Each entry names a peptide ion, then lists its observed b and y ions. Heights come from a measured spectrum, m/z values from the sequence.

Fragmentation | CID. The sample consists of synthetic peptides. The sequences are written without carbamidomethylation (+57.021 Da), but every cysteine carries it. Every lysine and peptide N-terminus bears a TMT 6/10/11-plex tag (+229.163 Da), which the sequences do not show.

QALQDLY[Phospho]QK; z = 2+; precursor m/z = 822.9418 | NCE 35
mz:358.23 ab:310 b1,
mz:376.28 ab:210 y1,
mz:429.27 ab:320 b2,
mz:430.73 ab:50 y4(2+),
mz:504.33 ab:130 y2,
mz:542.35 ab:330 b3,
mz:670.41 ab:330 b4,
mz:747.36 ab:210 y3,
mz:785.44 ab:1000 b5,
mz:860.45 ab:820 y4,
mz:898.52 ab:200 b6,
mz:975.47 ab:360 y5,
mz:1141.55 ab:130 b7,
mz:1216.62 ab:210 y7,
mz:1269.61 ab:170 b8,
mz:1287.65 ab:340 y8

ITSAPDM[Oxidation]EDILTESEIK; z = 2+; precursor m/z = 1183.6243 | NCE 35
mz:343.25 ab:90 b1,
mz:376.28 ab:260 y1,
mz:444.30 ab:190 b2,
mz:489.36 ab:240 y2,
mz:531.33 ab:410 b3,
mz:602.37 ab:890 b4,
mz:618.40 ab:100 y3,
mz:699.42 ab:30 b5,
mz:705.43 ab:530 y4,
mz:814.45 ab:1000 b6,
mz:834.48 ab:190 y5,
mz:882.94 ab:50 y13(2+),
mz:918.46 ab:40 y14(2+),
mz:935.52 ab:410 y6,
mz:961.49 ab:50 b7,
mz:961.98 ab:40 y15(2+),
mz:1012.50 ab:40 y16(2+),
mz:1048.61 ab:370 y7,
mz:1090.53 ab:130 b8,
mz:1161.69 ab:840 y8,
mz:1205.56 ab:330 b9,
mz:1276.72 ab:250 y9,
mz:1318.64 ab:140 b10,
mz:1405.76 ab:90 y10,
mz:1431.72 ab:170 b11,
mz:1532.77 ab:60 b12,
mz:1552.80 ab:290 y11,
mz:1661.81 ab:120 b13,
mz:1667.82 ab:20 y12,
mz:1748.85 ab:50 b14,
mz:1764.88 ab:470 y13,
mz:1835.91 ab:90 y14,
mz:1877.89 ab:90 b15,
mz:1922.95 ab:60 y15,
mz:1990.97 ab:90 b16

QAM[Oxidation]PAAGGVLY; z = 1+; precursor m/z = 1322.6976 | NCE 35
mz:429.27 ab:200 b2,
mz:508.28 ab:10 y5,
mz:576.30 ab:320 b3,
mz:579.31 ab:20 y6,
mz:650.35 ab:30 y7,
mz:673.35 ab:20 b4,
mz:744.39 ab:140 b5,
mz:747.40 ab:190 y8,
mz:815.43 ab:270 b6,
mz:872.45 ab:100 b7,
mz:894.44 ab:40 y9,
mz:929.47 ab:130 b8,
mz:965.48 ab:1000 y10,
mz:1028.54 ab:460 b9,
mz:1141.62 ab:440 b10

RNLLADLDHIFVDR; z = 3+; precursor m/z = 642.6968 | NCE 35
mz:250.66 ab:29 b2(2+),
mz:307.20 ab:15 b3(2+),
mz:363.74 ab:29 b4(2+),
mz:386.27 ab:15 b1,
mz:389.21 ab:29 y3,
mz:393.72 ab:74 y6(2+),
mz:399.26 ab:29 b5(2+),
mz:451.23 ab:15 y7(2+),
mz:456.78 ab:471 b6(2+),
mz:500.31 ab:29 b2,
mz:507.77 ab:88 y8(2+),
mz:513.32 ab:74 b7(2+),
mz:536.28 ab:265 y4,
mz:570.83 ab:1000 b8(2+),
mz:600.80 ab:29 y10(2+),
mz:613.40 ab:44 b3,
mz:649.37 ab:103 y5,
mz:657.35 ab:15 y11(2+),
mz:695.90 ab:59 b10(2+),
mz:726.48 ab:29 b4,
mz:769.44 ab:88 b11(2+),
mz:770.91 ab:29 y13(2+),
mz:786.43 ab:323 y6,
mz:797.52 ab:44 b5,
mz:876.49 ab:397 b13(2+),
mz:901.45 ab:59 y7,
mz:912.55 ab:147 b6,
mz:1014.54 ab:132 y8,
mz:1025.63 ab:15 b7,
mz:1129.56 ab:29 y9,
mz:1140.66 ab:74 b8